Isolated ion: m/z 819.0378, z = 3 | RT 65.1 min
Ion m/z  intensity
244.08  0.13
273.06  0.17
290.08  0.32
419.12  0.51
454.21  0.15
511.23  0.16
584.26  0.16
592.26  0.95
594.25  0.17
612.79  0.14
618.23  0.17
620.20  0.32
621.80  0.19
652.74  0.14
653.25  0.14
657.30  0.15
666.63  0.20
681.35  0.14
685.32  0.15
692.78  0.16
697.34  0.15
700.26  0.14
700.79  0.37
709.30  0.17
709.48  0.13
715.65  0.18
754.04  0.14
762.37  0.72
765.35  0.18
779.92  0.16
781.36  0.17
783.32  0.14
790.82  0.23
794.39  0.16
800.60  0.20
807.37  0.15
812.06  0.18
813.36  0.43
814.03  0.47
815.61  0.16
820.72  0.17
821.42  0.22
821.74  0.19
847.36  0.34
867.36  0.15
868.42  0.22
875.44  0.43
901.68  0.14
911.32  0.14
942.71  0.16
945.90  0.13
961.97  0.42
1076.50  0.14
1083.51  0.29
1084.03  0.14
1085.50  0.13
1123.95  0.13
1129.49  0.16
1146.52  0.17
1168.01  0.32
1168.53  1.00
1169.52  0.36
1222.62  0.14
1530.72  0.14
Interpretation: C[Propionamide]DENSTFNNHALYLGLPC[Propionamide]C[Propionamide]K
Chance of being right: 99%
PTMs: propionamide on C1, propionamide on C18 and propionamide on C19; Bond coverage: 11 of 19; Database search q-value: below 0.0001; Protein's organism: Homo sapiens; Neutral mass: 2454.092 Da
Identified fragments:
b2: 290.08
b3: 419.12
y4: 592.26
b5: 620.20
b11++: 652.74
b11++ isotope: 653.25
b12-NH3++: 700.79
b12++: 709.30
y6: 762.37
b13++: 790.82
y13++: 794.39
parent-NH3+++: 813.36
b14++: 847.36
b15-NH3++: 867.36
y7: 875.44
y16++: 961.97
y18++: 1083.51
y10: 1222.62

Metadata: Species of origin: Homo sapiens. Sample details: material: cerebral cortex; clinical group: chronic traumatic encephalopathy; extract: sarkosyl-insoluble fraction. Enzyme used for proteolysis: trypsin. Data were collected on timsTOF Pro.